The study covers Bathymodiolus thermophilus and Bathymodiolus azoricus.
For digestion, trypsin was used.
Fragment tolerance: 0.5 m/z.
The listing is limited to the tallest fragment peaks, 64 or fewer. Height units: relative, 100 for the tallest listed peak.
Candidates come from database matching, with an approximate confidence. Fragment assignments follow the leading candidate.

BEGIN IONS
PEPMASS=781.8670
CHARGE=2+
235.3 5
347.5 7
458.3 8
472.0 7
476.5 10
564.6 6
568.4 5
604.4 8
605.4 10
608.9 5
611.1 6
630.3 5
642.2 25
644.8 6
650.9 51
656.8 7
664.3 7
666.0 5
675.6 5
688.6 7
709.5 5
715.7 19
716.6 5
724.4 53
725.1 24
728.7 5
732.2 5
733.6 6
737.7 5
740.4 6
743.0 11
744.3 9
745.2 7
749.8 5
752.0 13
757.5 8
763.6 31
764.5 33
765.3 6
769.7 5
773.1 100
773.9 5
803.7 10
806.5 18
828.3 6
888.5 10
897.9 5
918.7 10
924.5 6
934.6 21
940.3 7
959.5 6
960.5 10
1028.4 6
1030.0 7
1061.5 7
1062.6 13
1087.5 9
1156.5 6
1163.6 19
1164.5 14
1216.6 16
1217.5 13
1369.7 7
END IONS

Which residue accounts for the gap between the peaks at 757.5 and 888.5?
Delta = 131.0; match: methionine (M) (residue mass 131.0).

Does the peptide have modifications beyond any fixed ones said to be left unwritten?
No modifications to list.

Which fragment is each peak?
y4	476.5
y5 +Q	604.4
y6 +A	675.6
y7 +M	806.5
y8 +Q	934.6
y9 +Q	1062.6
y10 +T	1163.6
y11++ +H	650.9
y12++ +F	724.4
b6	757.5
b7 +M	888.5
b8 +A	959.5
b9 +Q	1087.5
b10 +E	1216.6
y4-H2O	458.3
y12-H2O++	715.7
b6-NH3	740.4
a2	235.3
precursor-H2O++	773.1
y10 isotope	1164.5
b10 isotope	1217.5

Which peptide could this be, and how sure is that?
  DFHTQQMAQELSK (99%)

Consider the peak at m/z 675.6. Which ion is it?
m/z 675.6 = y6; the last 6 residues (AQELSK), charge 1+.

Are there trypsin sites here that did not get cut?
It has none.